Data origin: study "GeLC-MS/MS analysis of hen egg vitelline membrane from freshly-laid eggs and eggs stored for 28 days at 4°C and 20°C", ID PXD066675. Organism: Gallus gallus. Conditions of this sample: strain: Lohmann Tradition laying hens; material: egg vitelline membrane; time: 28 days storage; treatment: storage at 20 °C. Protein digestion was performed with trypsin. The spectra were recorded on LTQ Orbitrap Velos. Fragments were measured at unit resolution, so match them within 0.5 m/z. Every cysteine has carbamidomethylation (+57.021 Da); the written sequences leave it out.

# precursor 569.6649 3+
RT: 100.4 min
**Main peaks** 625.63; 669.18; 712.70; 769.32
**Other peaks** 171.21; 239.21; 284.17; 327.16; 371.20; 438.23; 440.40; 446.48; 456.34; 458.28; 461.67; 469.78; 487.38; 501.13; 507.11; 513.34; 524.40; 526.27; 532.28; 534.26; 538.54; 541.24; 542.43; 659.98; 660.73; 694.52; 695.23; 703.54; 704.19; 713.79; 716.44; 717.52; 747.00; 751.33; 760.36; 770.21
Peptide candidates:
* GLLSSPTIITGLHLER [fairly high]
Molecular formula: C76H131N21O23
Monoisotopic mass: 1705.9727 Da
Precursor mass error: +0.1 ppm
Observed mass: 1705.973 Da
Order not shown by the fragments: G1-L2, P6-T7, I9-R16
Fragment ions:
  171.21 b2
  284.17 b3
  371.20 b4
  440.40 y12-18^3+ or b5-18
  458.28 b5
  469.78 y8^2+
  507.11 y14-18^3+
  513.34 y14^3+
  526.27 y9^2+
  625.63 y11^2+
  659.98 y12-18^2+
  669.18 y12^2+
  712.70 y13^2+
  751.33 b8-18
  760.36 y14-17^2+ or y14-18^2+
  769.32 y14^2+ or b8